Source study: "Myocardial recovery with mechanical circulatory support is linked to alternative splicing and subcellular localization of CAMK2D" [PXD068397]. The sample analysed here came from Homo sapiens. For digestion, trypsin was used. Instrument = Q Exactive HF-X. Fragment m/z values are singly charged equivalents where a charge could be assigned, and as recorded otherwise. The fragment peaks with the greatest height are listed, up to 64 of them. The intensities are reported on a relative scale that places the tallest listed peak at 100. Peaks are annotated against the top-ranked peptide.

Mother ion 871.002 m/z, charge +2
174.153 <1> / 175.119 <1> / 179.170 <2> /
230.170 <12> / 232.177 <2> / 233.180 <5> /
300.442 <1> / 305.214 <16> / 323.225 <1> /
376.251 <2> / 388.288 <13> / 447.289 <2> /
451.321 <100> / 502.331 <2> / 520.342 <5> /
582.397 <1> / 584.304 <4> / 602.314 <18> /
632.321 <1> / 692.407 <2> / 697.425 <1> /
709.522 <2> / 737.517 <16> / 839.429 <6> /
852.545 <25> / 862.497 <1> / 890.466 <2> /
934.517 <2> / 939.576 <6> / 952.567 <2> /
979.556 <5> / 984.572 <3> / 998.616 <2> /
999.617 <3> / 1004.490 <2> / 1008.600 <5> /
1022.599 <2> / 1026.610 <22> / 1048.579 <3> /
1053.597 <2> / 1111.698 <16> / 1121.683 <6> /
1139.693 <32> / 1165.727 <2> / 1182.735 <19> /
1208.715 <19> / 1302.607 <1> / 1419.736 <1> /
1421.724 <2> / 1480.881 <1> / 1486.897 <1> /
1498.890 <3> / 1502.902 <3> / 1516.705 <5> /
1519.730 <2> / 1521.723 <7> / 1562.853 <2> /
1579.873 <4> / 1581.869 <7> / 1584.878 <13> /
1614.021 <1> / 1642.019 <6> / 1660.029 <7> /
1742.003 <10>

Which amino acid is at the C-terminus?
It is lysine (K).

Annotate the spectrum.
| m/z | ion |
|---|---|
| 451.321 | y1 +K[+304.2071] |
| 602.314 | y2 +C[+47.9847] |
| 1004.490 | y6 |
| 737.517 | b1 +[+304.2071]-K[+304.2071] |
| 852.545 | b2 +D |
| 939.576 | b3 +S |
| 1026.610 | b4 +S |
| 1139.693 | b5 +L |
| 584.304 | y2-H2O |
| 1008.600 | b4-H2O |
| 1121.683 | b5-H2O |
| 709.522 | a1 |
| 998.616 | a4 |
| 1111.698 | a5 |
| 862.497 | precursor-NH3++ |
| 305.214 | tag ion |

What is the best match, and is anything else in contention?
[+304.2071]-K[+304.2071]DSSLC[+47.9847]K[+304.2071]
Reliability: good

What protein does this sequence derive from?
Serotransferrin (TF, P02787), residues 509 to 515.